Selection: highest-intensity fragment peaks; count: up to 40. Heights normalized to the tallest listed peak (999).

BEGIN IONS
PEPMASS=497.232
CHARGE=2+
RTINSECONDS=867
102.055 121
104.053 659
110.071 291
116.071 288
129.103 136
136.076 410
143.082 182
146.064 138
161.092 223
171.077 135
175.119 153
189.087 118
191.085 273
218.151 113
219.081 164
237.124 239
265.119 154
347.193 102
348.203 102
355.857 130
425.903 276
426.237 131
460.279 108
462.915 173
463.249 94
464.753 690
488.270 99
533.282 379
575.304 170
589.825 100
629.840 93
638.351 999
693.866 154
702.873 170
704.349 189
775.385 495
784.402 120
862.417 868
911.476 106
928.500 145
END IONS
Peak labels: 102.055 immonium E; 104.053 immonium M; 129.103 y1-H2O; 191.085 a2; 218.151 y2; 219.081 b2; 347.193 y3; 460.279 y4; 575.304 y5; 704.349 y6; 775.385 y7; 862.417 y8
Best candidate: MSAEDIEAK
How sure: firm
Mods: none; Elemental formula: C40H68N10O17S; Calculated monoisotopic mass: 992.4485 Da; Matched intensity: 35%; Precursor neutral mass: 992.449 Da; Peptide ends: one end was not made by the enzyme; Order taken from the database: A8-K9

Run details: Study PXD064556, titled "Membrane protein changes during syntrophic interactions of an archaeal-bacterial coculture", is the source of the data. The study covers Nitratidesulfovibrio vulgaris str. Hildenborough and Methanococcus maripaludis S2. Sample details: treatment: monoculture; material: whole cells; medium: CCMA medium, anaerobic, 37 °C; time: stationary phase. Enzyme: trypsin. Fragmentation: HCD; instrument: Orbitrap Exploris 480.